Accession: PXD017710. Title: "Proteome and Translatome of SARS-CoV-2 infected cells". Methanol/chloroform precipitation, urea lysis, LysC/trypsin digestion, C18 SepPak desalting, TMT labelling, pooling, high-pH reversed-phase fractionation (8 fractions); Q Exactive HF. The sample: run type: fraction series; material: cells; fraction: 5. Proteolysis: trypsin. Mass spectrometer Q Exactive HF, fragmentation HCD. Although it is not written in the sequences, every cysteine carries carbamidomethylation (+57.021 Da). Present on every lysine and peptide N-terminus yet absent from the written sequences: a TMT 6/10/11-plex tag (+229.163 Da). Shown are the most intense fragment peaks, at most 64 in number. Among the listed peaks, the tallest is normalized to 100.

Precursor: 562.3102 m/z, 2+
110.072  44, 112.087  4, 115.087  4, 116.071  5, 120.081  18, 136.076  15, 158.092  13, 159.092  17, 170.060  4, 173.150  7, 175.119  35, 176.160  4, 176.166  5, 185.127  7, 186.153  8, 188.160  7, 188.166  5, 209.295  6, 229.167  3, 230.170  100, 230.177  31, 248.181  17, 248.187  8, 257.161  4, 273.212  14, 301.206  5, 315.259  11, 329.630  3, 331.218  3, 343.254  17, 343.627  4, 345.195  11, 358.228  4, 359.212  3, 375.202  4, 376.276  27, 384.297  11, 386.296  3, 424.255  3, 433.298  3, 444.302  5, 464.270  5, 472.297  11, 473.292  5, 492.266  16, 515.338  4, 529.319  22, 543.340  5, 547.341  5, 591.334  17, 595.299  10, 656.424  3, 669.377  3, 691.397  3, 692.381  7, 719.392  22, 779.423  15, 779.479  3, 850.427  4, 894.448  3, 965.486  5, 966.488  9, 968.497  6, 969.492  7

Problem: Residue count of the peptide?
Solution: Number of residues: 7.

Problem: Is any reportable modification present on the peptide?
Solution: No modification to report.

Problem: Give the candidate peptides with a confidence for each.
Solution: DFVQMVR, 90%; alternatively DFVQVMR, 5%
Different peptides fit this precursor.

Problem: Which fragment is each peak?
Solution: 112.087: Imm-R-NH3, 120.081: Imm-F, 158.092: y1-NH3, 175.119: y1, 230.170: tag ion, 257.161: y2-NH3, 345.195: b1, 375.202: FVQ internal, 464.270: a2, 492.266: b2, 591.334: b3, 691.397: a4, 719.392: b4, 779.423: y6, 850.427: b5

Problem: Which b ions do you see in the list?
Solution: b1, b2, b3, b4 and b5.

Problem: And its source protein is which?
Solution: Ubiquitin-associated and SH3 domain-containing protein B (UBASH3B, Q8TF42), residues 597 to 603.

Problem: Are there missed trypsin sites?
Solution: Missed cleavages: none.

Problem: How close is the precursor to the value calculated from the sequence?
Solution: Against the calculated m/z of 562.3102, the error is 0.0 ppm.